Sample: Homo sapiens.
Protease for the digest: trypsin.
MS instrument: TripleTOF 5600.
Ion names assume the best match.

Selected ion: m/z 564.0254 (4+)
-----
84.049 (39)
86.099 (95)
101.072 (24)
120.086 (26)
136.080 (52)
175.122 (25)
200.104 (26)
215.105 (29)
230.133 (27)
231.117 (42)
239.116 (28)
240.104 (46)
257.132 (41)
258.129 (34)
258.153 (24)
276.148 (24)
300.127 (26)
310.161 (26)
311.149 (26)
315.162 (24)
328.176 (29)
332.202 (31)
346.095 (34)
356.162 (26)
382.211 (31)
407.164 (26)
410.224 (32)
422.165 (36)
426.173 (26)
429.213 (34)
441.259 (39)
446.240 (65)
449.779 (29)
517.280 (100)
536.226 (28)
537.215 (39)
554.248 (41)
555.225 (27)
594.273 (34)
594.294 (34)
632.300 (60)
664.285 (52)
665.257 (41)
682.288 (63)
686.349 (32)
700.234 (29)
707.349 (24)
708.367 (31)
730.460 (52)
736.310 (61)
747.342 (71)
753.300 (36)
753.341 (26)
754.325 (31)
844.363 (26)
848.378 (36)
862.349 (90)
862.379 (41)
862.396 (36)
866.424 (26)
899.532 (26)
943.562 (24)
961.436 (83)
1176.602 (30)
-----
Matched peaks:
332.20,y3
446.24,y4
517.28,y5
632.30,y6
747.34,y7
862.35,y8
961.44,y9
682.29,b5
753.34,b6
866.42,b7
315.16,y3-NH3
429.21,y4-NH3
215.11,y4-NH3^2+
844.36,y8-H2O
258.13,b2-H2O
422.17,b3-NH3
536.23,b4-H2O
664.29,b5-H2O
665.26,b5-NH3
736.31,b6-NH3
848.38,b7-H2O
101.07,a1
426.17,internal FYD
86.10,Imm-L/I
136.08,Imm-Y
Assignment: QFYDQALQQAVVDDDANNAK
Est. probability: 90%
Lower-ranked matches: n/a
PTMs: none
Calculated mass: 2252.0346 Da
Mass error: +16.8 ppm
Explained intensity: 49%
Cleavages seen: 10 of 19
Organism: Homo sapiens
Measured neutral mass: 2252.072 Da